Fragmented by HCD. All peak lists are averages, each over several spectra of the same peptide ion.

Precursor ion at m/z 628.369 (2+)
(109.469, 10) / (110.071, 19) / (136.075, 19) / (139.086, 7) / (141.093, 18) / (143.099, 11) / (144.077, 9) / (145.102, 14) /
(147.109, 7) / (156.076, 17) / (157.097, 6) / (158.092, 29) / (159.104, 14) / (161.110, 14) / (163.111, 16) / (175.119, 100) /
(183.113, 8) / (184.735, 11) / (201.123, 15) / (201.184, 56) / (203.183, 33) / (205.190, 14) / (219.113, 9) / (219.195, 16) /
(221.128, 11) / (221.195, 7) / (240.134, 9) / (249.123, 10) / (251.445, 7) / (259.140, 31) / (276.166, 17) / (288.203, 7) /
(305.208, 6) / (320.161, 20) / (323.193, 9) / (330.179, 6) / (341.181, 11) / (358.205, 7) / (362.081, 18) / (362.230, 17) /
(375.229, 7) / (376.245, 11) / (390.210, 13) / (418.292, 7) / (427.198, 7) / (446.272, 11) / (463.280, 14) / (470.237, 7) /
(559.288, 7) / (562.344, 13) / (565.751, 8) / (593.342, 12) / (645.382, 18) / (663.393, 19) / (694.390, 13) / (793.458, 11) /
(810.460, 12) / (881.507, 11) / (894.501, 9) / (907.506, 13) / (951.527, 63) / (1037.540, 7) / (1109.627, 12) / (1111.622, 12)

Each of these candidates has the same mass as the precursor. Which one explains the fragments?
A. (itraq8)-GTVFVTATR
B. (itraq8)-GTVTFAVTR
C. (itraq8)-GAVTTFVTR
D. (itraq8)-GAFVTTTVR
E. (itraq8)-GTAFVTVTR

Choice B ((itraq8)-GTVTFAVTR). Count the b and y ions that match: 8 for A, 14 for B, 6 for C, 5 for D and 8 for E.

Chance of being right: 99%
Identified fragments:
mz,ion
175.119,y1
259.140,y2-17
158.092,y1-17
320.161,internal TFA
663.393,b4
645.382,b4-18
362.230,b1
276.166,y2
463.280,b2
694.390,y6
562.344,b3
593.342,y5
810.460,b5
793.458,y7
446.272,y4
881.507,b6
894.501,y8
375.229,y3
358.205,y3-17
305.208,intact tag